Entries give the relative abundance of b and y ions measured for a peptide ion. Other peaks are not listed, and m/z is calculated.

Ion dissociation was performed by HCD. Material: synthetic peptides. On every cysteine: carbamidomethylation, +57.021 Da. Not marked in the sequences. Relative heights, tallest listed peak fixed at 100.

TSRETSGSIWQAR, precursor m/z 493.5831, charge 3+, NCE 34
[175.119,32.9] = y1
[246.156,10.1] = y2
[280.651,6.5] = y4++
[337.193,3.6] = y5++
[374.215,39.6] = y3
[474.231,5.3] = b4
[553.267,5.8] = b10++
[560.294,100.0] = y4
[662.310,7.8] = b6
[673.378,11.6] = y5
[719.332,12.4] = b7
[760.410,7.5] = y6
[806.364,37.7] = b8
[817.432,6.1] = y7
[919.448,12.8] = b9

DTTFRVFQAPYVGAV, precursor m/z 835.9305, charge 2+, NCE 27
[118.086,8.8] = y1
[189.123,9.6] = y2
[217.082,1.2] = b2
[246.145,10.0] = y3
[345.213,14.6] = y4
[498.251,3.7] = b8++
[508.277,1.1] = y5
[533.769,28.2] = b9++
[582.296,34.4] = b10++
[605.329,40.4] = y6
[621.299,5.5] = b5
[663.828,24.2] = b11++
[676.366,14.0] = y7
[677.369,2.8] = y12++
[713.362,15.2] = b12++
[720.367,7.3] = b6
[741.872,25.0] = b13++
[777.391,6.7] = b14++
[804.425,2.2] = y8
[867.436,12.5] = b7
[951.493,2.5] = y9
[995.495,35.9] = b8
[1066.532,100.0] = b9
[1163.584,0.9] = b10
[1206.663,0.9] = y11
[1326.648,32.5] = b11
[1353.731,0.7] = y12
[1425.716,14.8] = b12
[1482.738,3.5] = b13
[1553.775,1.0] = b14

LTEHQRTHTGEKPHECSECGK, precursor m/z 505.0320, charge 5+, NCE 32
[147.113,26.3] = y1
[204.134,32.4] = y2
[215.139,22.5] = b2
[364.165,63.5] = y3
[552.216,26.5] = y9++
[580.240,42.2] = y5
[676.982,17.3] = b17+++
[680.971,59.4] = y17+++
[709.295,42.8] = y12++
[726.657,100.0] = y18+++
[740.270,34.9] = y6
[759.819,43.5] = y13++
[869.313,50.3] = y7
[1103.424,20.6] = y9

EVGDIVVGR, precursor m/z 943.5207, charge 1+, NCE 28
[175.119,20.0] = y1
[401.167,9.5] = b4
[514.251,8.3] = b5
[543.361,100.0] = y5
[613.319,18.0] = b6
[814.478,20.9] = y8

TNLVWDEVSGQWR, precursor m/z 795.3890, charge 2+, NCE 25
[175.119,4.0] = y1
[216.098,40.5] = b2
[329.182,75.7] = b3
[361.198,6.8] = y2
[428.250,32.5] = b4
[489.257,2.1] = y3
[546.278,14.3] = y4
[581.767,2.9] = y9++
[614.330,8.1] = b5
[631.302,0.9] = y10++
[633.310,26.3] = y5
[687.844,2.0] = y11++
[729.357,2.5] = b6
[732.379,12.3] = y6
[744.865,0.4] = y12++
[858.399,3.2] = b7
[861.421,14.5] = y7
[957.468,3.4] = b8
[976.448,36.9] = y8
[1044.500,1.9] = b9
[1101.521,0.4] = b10
[1162.528,100.0] = y9
[1229.580,1.0] = b11
[1261.596,23.5] = y10
[1374.680,6.4] = y11
[1415.659,0.5] = b12

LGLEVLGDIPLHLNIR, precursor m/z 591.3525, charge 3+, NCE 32
[171.113,26.5] = b2
[175.119,10.2] = y1
[284.197,15.4] = b3
[383.240,12.2] = y6++
[413.239,13.8] = b4
[431.767,58.5] = y7++
[488.309,36.0] = y8++
[512.308,15.2] = b5
[515.330,17.6] = y4
[574.333,38.7] = y10++
[630.875,66.9] = y11++
[652.389,33.4] = y5
[680.409,31.3] = y12++
[744.930,21.0] = y13++
[862.526,100.0] = y7
[1147.658,27.2] = y10

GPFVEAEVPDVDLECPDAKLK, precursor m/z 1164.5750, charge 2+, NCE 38
[155.081,68.9] = b2
[260.197,13.1] = y2
[302.150,100.0] = b3
[388.292,18.3] = y3
[401.218,28.5] = b4
[459.329,41.4] = y4
[530.261,21.0] = b5
[601.298,28.3] = b6
[671.409,94.1] = y6
[730.341,26.8] = b7
[831.439,46.6] = y7
[960.482,17.4] = y8
[1073.566,32.1] = y9
[1188.593,7.3] = y10
[1287.661,14.4] = y11
[1499.741,59.8] = y13

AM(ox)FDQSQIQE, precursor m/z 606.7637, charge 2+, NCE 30
[148.060,95.3] = y1
[219.080,33.5] = b2
[276.119,100.0] = y2
[366.148,17.1] = b3
[389.203,23.1] = y3
[481.175,24.4] = b4
[609.234,41.7] = b5
[696.266,20.8] = b6
[824.324,61.1] = b7
[937.408,27.7] = b8

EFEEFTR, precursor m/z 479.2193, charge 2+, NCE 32
[175.119,29.3] = y1
[276.167,60.6] = y2
[277.118,12.0] = b2
[406.161,2.4] = b3
[414.698,1.1] = y6++
[423.235,100.0] = y3
[552.278,97.4] = y4
[681.320,98.7] = y5
[828.389,8.8] = y6

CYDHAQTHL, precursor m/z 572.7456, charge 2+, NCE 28
[269.161,51.5] = y2
[324.101,11.3] = b2
[353.685,14.8] = y6++
[370.208,20.9] = y3
[411.199,17.2] = y7++
[439.128,21.1] = b3
[492.730,27.1] = y8++
[507.198,100.0] = b8++
[569.304,37.4] = y5
[576.187,27.1] = b4
[647.224,15.6] = b5
[706.363,43.6] = y6
[775.283,32.9] = b6
[821.390,52.5] = y7
[876.331,70.4] = b7

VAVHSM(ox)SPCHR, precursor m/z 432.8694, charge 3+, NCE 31
[171.113,50.1] = b2
[175.119,20.0] = y1
[285.134,13.6] = y4++
[445.684,14.3] = y7++
[514.213,100.0] = y8++
[563.748,18.5] = y9++
[569.261,47.2] = y4
[599.266,20.3] = y10++
[656.293,33.6] = y5
[803.329,12.4] = y6
[890.361,34.0] = y7